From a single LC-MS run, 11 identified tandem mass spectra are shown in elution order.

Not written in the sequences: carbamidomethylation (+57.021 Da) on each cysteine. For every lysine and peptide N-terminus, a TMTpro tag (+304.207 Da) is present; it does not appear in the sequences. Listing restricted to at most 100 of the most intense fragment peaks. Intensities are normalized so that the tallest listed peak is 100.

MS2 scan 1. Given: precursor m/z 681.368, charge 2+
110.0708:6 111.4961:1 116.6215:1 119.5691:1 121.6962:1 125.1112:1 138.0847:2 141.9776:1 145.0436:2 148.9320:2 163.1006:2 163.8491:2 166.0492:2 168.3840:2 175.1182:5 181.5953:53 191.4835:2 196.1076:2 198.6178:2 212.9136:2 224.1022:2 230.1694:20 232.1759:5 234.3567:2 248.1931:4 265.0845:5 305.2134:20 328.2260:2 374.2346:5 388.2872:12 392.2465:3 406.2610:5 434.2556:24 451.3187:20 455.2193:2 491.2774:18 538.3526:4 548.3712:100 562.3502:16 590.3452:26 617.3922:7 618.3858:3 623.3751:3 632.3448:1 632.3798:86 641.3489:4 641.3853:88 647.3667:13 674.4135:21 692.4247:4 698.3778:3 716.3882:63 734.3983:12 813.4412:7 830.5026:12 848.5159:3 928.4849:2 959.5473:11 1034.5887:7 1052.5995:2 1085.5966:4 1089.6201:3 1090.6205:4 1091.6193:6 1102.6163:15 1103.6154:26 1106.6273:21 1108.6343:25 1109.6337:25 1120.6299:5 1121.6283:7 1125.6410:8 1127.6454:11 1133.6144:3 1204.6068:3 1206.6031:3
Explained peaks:
y1+	451.3187
y2+	548.3712
y6+	928.4849
b1+	434.2556
b2+	491.2774
b3+	590.3452
b4+	647.3667
y3-H3PO4+	617.3922
y4-H3PO4+	674.4135
y6-H3PO4+	830.5026
b5-H3PO4+	716.3882
b6-H3PO4+	813.4412
a1+	406.2610
a3+	562.3502
prec-H3PO4++	632.3798
whole tag	305.2134
First choice: EGVGS[Phospho]PK
Confidence in the match: 99%
Close rivals: none
Calculated monoisotopic mass: 1360.7249 Da | Backbone bonds with an ion: 6 of 6 | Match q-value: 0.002 | Protein's organism: Mus musculus

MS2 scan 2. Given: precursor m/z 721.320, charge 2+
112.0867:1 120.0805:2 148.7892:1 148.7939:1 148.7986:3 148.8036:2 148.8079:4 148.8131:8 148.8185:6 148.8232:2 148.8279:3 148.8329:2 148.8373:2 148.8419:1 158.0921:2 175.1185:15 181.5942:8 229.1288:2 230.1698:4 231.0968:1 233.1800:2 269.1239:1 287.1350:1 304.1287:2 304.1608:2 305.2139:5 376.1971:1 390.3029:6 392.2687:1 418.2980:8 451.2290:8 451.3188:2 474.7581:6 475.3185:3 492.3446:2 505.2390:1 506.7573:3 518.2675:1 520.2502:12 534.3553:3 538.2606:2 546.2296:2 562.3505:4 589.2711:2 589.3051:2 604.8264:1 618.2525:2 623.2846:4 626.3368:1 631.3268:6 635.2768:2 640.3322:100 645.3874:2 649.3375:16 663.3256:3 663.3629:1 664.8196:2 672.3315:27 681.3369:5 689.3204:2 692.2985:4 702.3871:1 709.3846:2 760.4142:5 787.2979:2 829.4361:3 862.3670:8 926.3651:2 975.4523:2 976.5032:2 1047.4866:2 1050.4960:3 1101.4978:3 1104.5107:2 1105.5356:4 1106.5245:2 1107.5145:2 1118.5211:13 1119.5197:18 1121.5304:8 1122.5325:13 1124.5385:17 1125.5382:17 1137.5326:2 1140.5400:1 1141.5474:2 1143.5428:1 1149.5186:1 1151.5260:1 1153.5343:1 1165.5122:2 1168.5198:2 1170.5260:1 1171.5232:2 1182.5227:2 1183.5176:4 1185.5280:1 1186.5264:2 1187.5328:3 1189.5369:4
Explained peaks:
y1+	175.1185
y2+	304.1608
y3+	451.2290
b1+	418.2980
b2+	475.3185
b3+	562.3505
b4+	709.3846
y1-NH3+	158.0921
y2-NH3+	287.1350
y4-H3PO4+	520.2502
y5-H3PO4+	635.2768
y8-H3PO4+	926.3651
b4-CH4SO+	645.3874
b5-CH4SO+	760.4142
a1+	390.3029
a3+	534.3553
prec-H3PO4++	672.3315
prec-CH4SO++	689.3204
imm R-NH3	112.0867
imm F	120.0805
whole tag	305.2139
First choice: LGSM[Oxidation]DS[Phospho]FER
Confidence in the match: 99%
Close rivals: none
Calculated monoisotopic mass: 1440.6281 Da | Backbone bonds with an ion: 7 of 8 | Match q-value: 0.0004 | Protein's organism: Mus musculus

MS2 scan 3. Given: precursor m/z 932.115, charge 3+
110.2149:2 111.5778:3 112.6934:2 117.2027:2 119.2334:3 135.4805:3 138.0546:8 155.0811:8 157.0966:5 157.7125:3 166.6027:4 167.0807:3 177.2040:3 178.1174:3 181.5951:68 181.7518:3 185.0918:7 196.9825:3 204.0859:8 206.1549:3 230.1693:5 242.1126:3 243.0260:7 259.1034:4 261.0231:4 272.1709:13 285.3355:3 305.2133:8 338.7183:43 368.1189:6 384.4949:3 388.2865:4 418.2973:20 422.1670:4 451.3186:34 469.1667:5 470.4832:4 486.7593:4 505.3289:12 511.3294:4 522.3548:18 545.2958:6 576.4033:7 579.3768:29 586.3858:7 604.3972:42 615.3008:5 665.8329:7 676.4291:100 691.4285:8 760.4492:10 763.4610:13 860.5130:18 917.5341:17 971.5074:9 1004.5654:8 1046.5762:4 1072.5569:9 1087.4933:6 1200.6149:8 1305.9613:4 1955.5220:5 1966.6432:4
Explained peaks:
y1+	451.3186
y2+	522.3548
y3+	579.3768
y4+	676.4291
y4++	338.7183
y5+	763.4610
y6+	860.5130
y7+	917.5341
y8+	1004.5654
b1+	418.2973
b2+	505.3289
b3+	604.3972
b4+	691.4285
b7+	1087.4933
b3-H2O+	586.3858
b5-H3PO4+	760.4492
a3+	576.4033
internal GP	155.0811
internal PS-CO	157.0966
internal PS-H2O	167.0807
internal PS	185.0918
internal SGP	242.1126
internal SGN	259.1034
whole tag	305.2133
First choice: LSVSS[Phospho]NDTQESGNSSGPSPGAK
Confidence in the match: 95%
Close rivals: none
Calculated monoisotopic mass: 2793.3315 Da | Backbone bonds with an ion: 13 of 21 | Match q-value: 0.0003 | Protein's organism: Mus musculus

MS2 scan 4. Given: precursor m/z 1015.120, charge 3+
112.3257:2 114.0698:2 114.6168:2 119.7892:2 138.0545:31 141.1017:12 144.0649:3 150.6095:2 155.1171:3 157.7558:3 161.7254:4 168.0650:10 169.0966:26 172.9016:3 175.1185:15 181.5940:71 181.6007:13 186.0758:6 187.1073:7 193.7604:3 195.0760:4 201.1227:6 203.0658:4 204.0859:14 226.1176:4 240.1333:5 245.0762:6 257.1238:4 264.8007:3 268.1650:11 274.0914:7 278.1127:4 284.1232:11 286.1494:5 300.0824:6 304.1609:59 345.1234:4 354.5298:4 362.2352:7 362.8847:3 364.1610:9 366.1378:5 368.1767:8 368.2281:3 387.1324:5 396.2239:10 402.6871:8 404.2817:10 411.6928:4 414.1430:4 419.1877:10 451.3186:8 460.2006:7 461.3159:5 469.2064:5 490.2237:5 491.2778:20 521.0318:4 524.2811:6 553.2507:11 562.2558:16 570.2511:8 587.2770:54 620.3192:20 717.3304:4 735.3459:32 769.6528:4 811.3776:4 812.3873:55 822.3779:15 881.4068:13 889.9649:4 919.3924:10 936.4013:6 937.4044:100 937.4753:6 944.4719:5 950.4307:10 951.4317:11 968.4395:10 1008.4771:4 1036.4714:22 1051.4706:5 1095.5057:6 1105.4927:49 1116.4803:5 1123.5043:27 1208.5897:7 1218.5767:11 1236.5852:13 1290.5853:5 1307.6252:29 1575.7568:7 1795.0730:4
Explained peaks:
y1+	175.1185
y2+	304.1609
y3+	419.1877
y4+	490.2237
y5+	587.2770
y7+	812.3873
b1+	362.2352
b2+	491.2778
b3+	620.3192
b4+	735.3459
b5+	822.3779
b6+	937.4044
b7+	1036.4714
b8+	1123.5043
b9+	1236.5852
b10+	1307.6252
y2-H2O+	286.1494
y5-NH3+	570.2511
y8-H3PO4+	881.4068
y9-H3PO4+	968.4395
b4-H2O+	717.3304
b6-H2O+	919.3924
b8-H2O+	1105.4927
b9-H2O+	1218.5767
a7+	1008.4771
a8+	1095.5057
a9+	1208.5897
internal AP-CO	141.1017
internal AP	169.0966
internal VS	187.1073
internal SL	201.1227
internal DS	203.0658
internal PQ	226.1176
internal APA	240.1333
internal ED	245.0762
internal QQ	257.1238
internal PAV	268.1650
internal PAD	284.1232
internal PAVQ	396.2239
internal PAVQQ	524.2811
First choice: GEEDSDVSLAPAVQQM[Oxidation]SS[Phospho]PQPADER
Confidence in the match: 98%
Close rivals: none
Calculated monoisotopic mass: 3042.3450 Da | Backbone bonds with an ion: 16 of 24 | Protein's organism: Mus musculus

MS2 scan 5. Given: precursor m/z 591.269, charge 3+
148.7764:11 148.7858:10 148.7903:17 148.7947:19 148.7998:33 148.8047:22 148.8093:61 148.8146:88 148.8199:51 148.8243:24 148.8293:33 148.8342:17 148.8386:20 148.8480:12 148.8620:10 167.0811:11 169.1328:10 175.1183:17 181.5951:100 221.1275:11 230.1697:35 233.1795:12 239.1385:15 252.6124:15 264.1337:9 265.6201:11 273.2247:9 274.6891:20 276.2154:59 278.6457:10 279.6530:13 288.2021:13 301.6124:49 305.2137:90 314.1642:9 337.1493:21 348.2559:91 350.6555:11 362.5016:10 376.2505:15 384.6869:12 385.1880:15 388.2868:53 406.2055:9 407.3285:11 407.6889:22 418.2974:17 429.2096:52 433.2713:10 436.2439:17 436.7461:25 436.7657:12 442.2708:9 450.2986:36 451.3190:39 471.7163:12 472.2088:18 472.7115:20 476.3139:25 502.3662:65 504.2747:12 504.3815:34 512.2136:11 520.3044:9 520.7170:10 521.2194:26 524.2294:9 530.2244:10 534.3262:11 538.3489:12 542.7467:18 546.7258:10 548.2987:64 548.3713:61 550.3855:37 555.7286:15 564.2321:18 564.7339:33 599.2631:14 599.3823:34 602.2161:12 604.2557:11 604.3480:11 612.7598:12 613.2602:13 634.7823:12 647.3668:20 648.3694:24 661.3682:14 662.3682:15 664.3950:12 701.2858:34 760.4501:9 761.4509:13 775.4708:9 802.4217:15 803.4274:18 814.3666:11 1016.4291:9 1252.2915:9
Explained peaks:
y1+	451.3190
y2+	548.3713
y2++	274.6891
y7++	564.2321
y8++	612.7598
b2+	548.2987
a2+	520.3044
whole tag	305.2137
y8++ M+1	613.2602
First choice: NEPMGS[Phospho]S[Phospho]GPK
Confidence in the match: 90%
Close rivals: none
Calculated monoisotopic mass: 1770.7910 Da | Backbone bonds with an ion: 4 of 9 | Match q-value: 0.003 | Protein's organism: Mus musculus

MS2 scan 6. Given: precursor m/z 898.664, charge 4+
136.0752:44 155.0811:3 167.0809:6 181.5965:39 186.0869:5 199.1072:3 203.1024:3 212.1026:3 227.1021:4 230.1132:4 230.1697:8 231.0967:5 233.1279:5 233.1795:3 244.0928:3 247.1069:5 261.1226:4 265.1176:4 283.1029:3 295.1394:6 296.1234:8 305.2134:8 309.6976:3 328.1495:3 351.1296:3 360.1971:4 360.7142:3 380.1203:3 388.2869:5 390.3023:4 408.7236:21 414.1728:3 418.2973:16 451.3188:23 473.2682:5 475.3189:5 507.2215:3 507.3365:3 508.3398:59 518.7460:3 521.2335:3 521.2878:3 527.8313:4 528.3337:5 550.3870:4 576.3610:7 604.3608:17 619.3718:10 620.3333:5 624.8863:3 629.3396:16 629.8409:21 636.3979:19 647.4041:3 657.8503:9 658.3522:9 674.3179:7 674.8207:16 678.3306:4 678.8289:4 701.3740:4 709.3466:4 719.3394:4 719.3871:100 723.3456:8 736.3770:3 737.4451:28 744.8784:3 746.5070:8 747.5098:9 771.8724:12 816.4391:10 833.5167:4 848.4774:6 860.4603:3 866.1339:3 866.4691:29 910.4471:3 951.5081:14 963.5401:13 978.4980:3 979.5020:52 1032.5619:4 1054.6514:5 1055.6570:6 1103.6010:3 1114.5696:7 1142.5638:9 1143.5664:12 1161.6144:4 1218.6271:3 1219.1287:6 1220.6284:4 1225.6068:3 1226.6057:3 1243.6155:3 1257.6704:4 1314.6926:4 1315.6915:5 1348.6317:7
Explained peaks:
y1+	451.3188
y2+	508.3398
y3+	636.3979
y4+	737.4451
y6+	963.5401
y10++	678.3306
b1+	418.2973
b2+	475.3189
b3+	604.3608
b4+	719.3871
b5+	816.4391
b6+	979.5020
b7+	1142.5638
b8+	1243.6155
y3-NH3+	619.3718
y4-NH3++	360.7142
y5-H2O+	848.4774
y6-H2O++	473.2682
y7-H3PO4+	1032.5619
y8-H3PO4+	1103.6010
y10-H3PO4+	1257.6704
y10-H3PO4++	629.3396
y11-H3PO4+	1314.6926
y11-H3PO4++	657.8503
y13-H3PO4++	744.8784
b4-H2O+	701.3740
b8-H2O+	1225.6068
a1+	390.3023
a3+	576.3610
a6+	951.5081
a7+	1114.5696
internal GP	155.0811
internal GQ	186.0869
internal PE-CO	199.1072
internal TE-CO	203.1024
internal GPG	212.1026
internal PE	227.1021
internal TQ	230.1132
internal TE	231.0967
internal PY-CO	233.1279
internal EN	244.0928
internal YT-H2O	247.1069
internal PY	261.1226
internal YT	265.1176
internal PET	328.1495
imm Y	136.0752
whole tag	305.2134
y10-H3PO4++ M+1	629.8409
y11-H3PO4++ M+1	658.3522
y10++ M+1	678.8289
b7+ M+1	1143.5664
b8-H2O+ M+1	1226.6057
y11-H3PO4+ M+1	1315.6915
First choice: LGEDPYYTENGGGQGYSSGPGAS[Phospho]PETQGK
Confidence in the match: 99%
Close rivals: none
Calculated monoisotopic mass: 3590.6336 Da | Backbone bonds with an ion: 14 of 28 | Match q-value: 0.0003 | Protein's organism: Mus musculus

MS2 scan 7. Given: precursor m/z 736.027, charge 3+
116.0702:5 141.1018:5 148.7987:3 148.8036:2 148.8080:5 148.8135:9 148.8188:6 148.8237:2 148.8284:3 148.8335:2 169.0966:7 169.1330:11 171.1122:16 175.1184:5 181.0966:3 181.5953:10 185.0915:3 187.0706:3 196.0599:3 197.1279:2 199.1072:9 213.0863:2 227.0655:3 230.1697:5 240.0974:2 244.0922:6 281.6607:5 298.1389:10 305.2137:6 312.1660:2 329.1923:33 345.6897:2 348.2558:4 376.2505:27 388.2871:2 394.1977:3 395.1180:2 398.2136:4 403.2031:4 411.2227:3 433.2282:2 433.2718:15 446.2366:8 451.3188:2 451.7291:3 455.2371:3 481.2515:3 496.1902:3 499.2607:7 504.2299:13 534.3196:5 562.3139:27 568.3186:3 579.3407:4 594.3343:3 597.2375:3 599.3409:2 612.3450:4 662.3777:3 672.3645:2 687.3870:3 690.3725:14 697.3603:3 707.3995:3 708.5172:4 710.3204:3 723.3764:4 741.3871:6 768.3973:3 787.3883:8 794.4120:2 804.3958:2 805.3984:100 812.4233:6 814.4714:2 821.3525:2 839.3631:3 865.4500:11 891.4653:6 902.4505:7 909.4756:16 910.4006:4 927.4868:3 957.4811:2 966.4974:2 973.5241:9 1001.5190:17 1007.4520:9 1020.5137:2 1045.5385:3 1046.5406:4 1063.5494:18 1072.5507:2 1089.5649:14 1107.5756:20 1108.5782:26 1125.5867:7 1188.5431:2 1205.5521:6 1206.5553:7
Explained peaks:
y1+	175.1184
y3+	329.1923
y4+	496.1902
y5+	597.2375
y6+	710.3204
y7+	839.3631
y8+	910.4006
y9+	1007.4520
y9++	504.2299
y11+	1205.5521
b1+	376.2505
b2+	433.2718
b3+	562.3139
b4+	690.3725
b5+	805.3984
b6+	902.4505
b7+	1001.5190
y3-NH3+	312.1660
y4-H3PO4+	398.2136
y5-H3PO4+	499.2607
y6-H3PO4+	612.3450
y7-H3PO4+	741.3871
y7-H2O+	821.3525
y8-H3PO4+	812.4233
y9-H3PO4+	909.4756
y9-H3PO4++	455.2371
y11-H3PO4+	1107.5756
b4-H2O+	672.3645
b5-H2O+	787.3883
a1+	348.2558
a3+	534.3196
a4+	662.3777
a7+	973.5241
internal PA-CO	141.1018
internal PA	169.0966
internal PV-CO	169.1330
internal PT-CO	171.1122
internal PT-H2O	181.0966
internal DP-CO	185.0915
internal GE	187.0706
internal PV	197.1279
internal PT	199.1072
internal DP	213.0863
internal QD	244.0922
internal PAE	298.1389
internal PAEL	411.2227
whole tag	305.2137
y11-H3PO4+ M+1	1108.5782
y11+ M+1	1206.5553
First choice: AGEQDPVPTPAELTS[Phospho]PGR
Confidence in the match: 99%
Close rivals: none
Calculated monoisotopic mass: 2205.0639 Da | Backbone bonds with an ion: 15 of 17 | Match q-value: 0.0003 | Protein's organism: Mus musculus

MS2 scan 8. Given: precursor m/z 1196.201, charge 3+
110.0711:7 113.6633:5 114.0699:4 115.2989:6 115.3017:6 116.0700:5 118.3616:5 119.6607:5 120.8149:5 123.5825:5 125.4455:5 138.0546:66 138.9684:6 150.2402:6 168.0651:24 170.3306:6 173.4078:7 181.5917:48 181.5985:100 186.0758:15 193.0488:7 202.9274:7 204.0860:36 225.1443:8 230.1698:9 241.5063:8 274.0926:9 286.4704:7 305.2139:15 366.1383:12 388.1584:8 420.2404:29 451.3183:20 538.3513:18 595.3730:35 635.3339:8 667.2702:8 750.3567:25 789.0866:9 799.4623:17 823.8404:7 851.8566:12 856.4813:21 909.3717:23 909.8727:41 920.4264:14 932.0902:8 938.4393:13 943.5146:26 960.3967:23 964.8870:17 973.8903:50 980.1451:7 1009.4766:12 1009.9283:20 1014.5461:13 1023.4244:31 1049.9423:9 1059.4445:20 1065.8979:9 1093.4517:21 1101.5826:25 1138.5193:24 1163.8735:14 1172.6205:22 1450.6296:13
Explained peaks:
y1+	451.3183
y2+	538.3513
y3+	595.3730
y5+	799.4623
y6+	856.4813
y7+	943.5146
y8+	1014.5461
y9+	1101.5826
y10+	1172.6205
b1+	420.2404
b3+	635.3339
b4+	750.3567
b6+	938.4393
b7+	1009.4766
b8+	1138.5193
b6-H2O+	920.4264
b11-H3PO4+	1450.6296
b13-H3PO4++	851.8566
b14-H3PO4++	909.3717
b15-H3PO4++	973.8903
b16-H3PO4++	1023.4244
imm H	110.0711
whole tag	305.2139
b14-H3PO4++ M+1	909.8727
First choice: DSQDTSAEQS[Phospho]DHDDEVASLASASGGFGSK
Confidence in the match: 99%
Close rivals: none
Calculated monoisotopic mass: 3585.5877 Da | Backbone bonds with an ion: 15 of 28 | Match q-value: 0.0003 | Protein's organism: Mus musculus

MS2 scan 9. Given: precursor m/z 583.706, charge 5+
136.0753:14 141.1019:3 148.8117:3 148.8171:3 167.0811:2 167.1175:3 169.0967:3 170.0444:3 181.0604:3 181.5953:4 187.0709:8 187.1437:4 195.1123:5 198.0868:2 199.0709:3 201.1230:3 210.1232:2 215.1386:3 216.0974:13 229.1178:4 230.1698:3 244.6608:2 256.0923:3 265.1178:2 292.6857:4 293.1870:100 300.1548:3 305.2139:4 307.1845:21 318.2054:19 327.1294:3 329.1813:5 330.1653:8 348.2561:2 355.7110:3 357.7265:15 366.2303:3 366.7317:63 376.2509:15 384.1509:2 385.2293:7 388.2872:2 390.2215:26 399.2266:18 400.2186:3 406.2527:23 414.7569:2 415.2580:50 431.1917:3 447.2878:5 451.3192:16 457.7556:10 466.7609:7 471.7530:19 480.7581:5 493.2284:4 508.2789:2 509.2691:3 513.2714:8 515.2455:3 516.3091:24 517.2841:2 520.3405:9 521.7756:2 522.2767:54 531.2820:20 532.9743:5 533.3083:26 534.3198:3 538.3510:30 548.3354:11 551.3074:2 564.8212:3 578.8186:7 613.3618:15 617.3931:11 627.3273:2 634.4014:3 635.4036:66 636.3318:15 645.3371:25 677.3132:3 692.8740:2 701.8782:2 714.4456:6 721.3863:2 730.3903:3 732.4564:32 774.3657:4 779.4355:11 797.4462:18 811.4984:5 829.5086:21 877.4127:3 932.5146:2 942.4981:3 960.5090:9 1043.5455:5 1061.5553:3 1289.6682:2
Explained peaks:
y1+	451.3192
y2+	538.3510
y3+	635.4036
y3++	318.2054
y4+	732.4564
y4++	366.7317
y5+	829.5086
y5++	415.2580
b1+	376.2509
b2+	447.2878
y2-H2O+	520.3405
y3-H2O+	617.3931
y4-H2O+	714.4456
y4-H2O++	357.7265
y5-H2O+	811.4984
y5-H2O++	406.2527
b3-H3PO4+	516.3091
b4-H3PO4+	613.3618
b6-H3PO4+	797.4462
b6-H2O+	877.4127
b7-H3PO4+	960.5090
b8-H3PO4+	1061.5553
b10-H3PO4+	1289.6682
a1+	348.2561
internal AP-CO	141.1019
internal PP-CO	167.1175
internal AP	169.0967
internal GE	187.0709
internal TL-CO	187.1437
internal PP	195.1123
internal SQ-H2O	198.0868
internal LD-CO	201.1230
internal TL	215.1386
internal SQ	216.0974
internal LD	229.1178
internal YT	265.1178
internal LGE	300.1548
internal SQL	329.1813
internal TLD	330.1653
internal SQLA	400.2186
internal YTLD	493.2284
internal PSYTLD	677.3132
imm Y	136.0753
whole tag	305.2139
First choice: AAS[Phospho]PPSYTLDLGESQLAPPPSK
Confidence in the match: 98%
Close rivals: none
Calculated monoisotopic mass: 2913.5022 Da | Backbone bonds with an ion: 7 of 21 | Protein's organism: Mus musculus

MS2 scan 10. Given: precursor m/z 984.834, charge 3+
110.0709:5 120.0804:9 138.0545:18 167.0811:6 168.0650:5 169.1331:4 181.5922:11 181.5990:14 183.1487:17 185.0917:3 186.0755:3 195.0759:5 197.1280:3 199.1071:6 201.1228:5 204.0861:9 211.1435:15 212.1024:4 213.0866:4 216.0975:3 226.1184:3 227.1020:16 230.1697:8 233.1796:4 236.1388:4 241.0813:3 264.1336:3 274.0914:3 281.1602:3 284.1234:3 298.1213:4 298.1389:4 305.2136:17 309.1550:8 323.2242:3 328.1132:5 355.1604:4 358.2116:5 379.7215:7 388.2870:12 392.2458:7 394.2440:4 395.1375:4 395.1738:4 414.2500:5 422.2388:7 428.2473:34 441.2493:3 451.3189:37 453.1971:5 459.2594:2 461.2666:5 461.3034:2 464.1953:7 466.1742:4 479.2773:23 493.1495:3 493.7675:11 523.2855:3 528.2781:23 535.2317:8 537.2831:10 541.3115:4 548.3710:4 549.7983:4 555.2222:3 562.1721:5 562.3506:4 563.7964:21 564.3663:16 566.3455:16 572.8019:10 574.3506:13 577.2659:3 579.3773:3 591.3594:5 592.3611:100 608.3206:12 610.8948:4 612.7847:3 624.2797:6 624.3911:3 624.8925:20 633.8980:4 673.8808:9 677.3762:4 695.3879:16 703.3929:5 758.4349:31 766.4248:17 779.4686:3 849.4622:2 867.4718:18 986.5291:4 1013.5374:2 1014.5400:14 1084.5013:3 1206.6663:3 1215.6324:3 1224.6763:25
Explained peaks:
y1+	451.3189
y2+	566.3455
y3+	695.3879
y4+	766.4248
y5+	867.4718
y6+	1014.5400
y8+	1224.6763
b1+	392.2458
b2+	479.2773
b3+	592.3611
b7+	1084.5013
y3-H2O+	677.3762
y5-H2O+	849.4622
y8-H2O+	1206.6663
b2-H2O+	461.2666
b3-H2O+	574.3506
b5-H3PO4+	758.4349
b7-H3PO4+	986.5291
b10-H3PO4+	1215.6324
a3+	564.3663
internal LP-CO	183.1487
internal SL	201.1228
internal LP	211.1435
internal SQ	216.0975
internal QP	226.1184
internal PLF	358.2116
internal PLFT	459.2594
internal PS[Phospho]PM	493.1495
imm F	120.0804
whole tag	305.2136
First choice: SSLPS[Phospho]PMSAALSSQPLFTAEDK
Confidence in the match: 99%
Close rivals: none
Calculated monoisotopic mass: 2951.4848 Da | Backbone bonds with an ion: 11 of 21 | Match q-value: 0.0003 | Protein's organism: Mus musculus

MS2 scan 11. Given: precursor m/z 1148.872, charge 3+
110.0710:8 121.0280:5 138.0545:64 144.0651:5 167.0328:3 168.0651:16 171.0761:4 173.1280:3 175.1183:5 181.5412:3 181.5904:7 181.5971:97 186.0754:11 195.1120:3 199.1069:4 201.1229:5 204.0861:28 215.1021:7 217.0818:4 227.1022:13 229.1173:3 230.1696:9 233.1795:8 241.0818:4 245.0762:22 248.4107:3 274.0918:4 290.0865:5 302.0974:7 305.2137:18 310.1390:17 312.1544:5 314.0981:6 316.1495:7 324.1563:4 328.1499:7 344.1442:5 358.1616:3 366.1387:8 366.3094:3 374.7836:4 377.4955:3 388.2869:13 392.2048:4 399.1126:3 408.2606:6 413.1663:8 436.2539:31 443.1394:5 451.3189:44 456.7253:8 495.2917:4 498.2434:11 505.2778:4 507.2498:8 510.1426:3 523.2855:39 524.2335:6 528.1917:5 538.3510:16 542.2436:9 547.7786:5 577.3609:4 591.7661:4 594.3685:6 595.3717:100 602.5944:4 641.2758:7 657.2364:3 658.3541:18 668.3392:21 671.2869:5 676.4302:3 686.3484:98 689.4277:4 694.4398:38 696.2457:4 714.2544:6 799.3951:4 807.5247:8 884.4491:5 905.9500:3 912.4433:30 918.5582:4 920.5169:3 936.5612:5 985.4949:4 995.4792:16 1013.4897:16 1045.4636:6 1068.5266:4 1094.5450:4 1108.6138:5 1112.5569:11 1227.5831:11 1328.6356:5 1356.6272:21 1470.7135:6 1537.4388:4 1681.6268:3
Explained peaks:
y1+	451.3189
y2+	538.3510
y3+	595.3717
y4+	694.4398
y5+	807.5247
y6+	936.5612
y8+	1108.6138
b1+	436.2539
b2+	523.2855
b3+	686.3484
b5+	912.4433
b6+	1013.4897
b7+	1112.5569
b8+	1227.5831
b9+	1356.6272
y3-H2O+	577.3609
y4-H2O+	676.4302
y6-H2O+	918.5582
b2-H2O+	505.2778
b3-H2O+	668.3392
b6-H2O+	995.4792
b7-H2O+	1094.5450
a1+	408.2606
a2+	495.2917
a3+	658.3541
a5+	884.4491
a6+	985.4949
a9+	1328.6356
internal TV-CO	173.1280
internal PE-CO	199.1069
internal TV	201.1229
internal VD	215.1021
internal DE-CO	217.0818
internal PE	227.1022
internal LD	229.1173
internal DE	245.0762
internal DEG	302.0974
internal PET-H2O	310.1390
internal TVD	316.1495
internal PET	328.1499
internal VDE	344.1442
internal DEI	358.1616
internal PETVD	542.2436
internal PETVDE	671.2869
whole tag	305.2137
First choice: MSYPETVDEILDVS[Phospho]EDEGDELVGSK
Confidence in the match: 99%
Close rivals: none
Calculated monoisotopic mass: 3443.6076 Da | Backbone bonds with an ion: 15 of 24 | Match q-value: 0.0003 | Protein's organism: Mus musculus

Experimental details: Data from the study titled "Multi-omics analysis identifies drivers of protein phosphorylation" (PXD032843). The sample was prepared from Mus musculus. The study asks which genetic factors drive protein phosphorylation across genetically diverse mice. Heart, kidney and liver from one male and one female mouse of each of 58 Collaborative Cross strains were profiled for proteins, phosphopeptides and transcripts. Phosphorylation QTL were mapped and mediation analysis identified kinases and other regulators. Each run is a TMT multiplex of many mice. Sample conditions: strain: Collaborative Cross strains (mixed in multiplex); material: heart; treatment: fasted 6 hours; extract: Fe-NTA phosphopeptide enrichment; multiplexed samples: male and female mice of 58 Collaborative Cross strains plus pooled reference. The digestion used trypsin. The spectra were recorded with HCD fragmentation.